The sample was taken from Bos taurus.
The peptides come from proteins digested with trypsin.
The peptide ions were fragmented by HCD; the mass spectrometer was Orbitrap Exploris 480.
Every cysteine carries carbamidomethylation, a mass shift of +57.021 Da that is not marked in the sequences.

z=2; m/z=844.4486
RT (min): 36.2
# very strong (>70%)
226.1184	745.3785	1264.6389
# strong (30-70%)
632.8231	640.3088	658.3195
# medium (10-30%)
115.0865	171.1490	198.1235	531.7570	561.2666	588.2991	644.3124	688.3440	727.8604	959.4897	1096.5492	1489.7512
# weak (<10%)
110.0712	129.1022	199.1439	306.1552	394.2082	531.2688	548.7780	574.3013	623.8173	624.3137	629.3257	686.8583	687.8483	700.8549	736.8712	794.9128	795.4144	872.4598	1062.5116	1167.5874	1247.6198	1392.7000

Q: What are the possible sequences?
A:
#1 VVPQPAHSSRPSQNIA - near certain

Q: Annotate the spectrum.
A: imm. H 110.0712 | a(2) 171.1490 | int PQ-28 198.1235 | b(2) 199.1439 | int PQ 226.1184 | int PAH 306.1552 | int PQPA 394.2082 | int PQPAH 531.2688 | y(10)(2+) 548.7780 | y(12)-18(2+) 623.8173 | y(12)-17(2+) 624.3137 | y(6) 629.3257 | y(12)(2+) 632.8231 | y(13)-18(2+) 687.8483 | y(13)-17(2+) 688.3440 | y(14)-17(2+) 736.8712 | y(14)(2+) 745.3785 | y(15)(2+) 794.9128 | y(15)(2+) isotope 795.4144 | y(8) 872.4598 | y(9) 959.4897 | y(10) 1096.5492 | y(11) 1167.5874 | y(12)-17 1247.6198 | y(12) 1264.6389 | y(13) 1392.7000 | y(14) 1489.7512

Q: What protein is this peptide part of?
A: Cyclic nucleotide-gated channel beta-1 (CNGB1, Q28181), residues 111 to 126; number of other genes with the same peptide: 1.

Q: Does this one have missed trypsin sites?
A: No site was missed.

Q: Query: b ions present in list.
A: b2.

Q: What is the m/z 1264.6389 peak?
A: m/z 1264.6389: y(12), the last 12 residues (PAHSSRPSQNIA), charge 1+.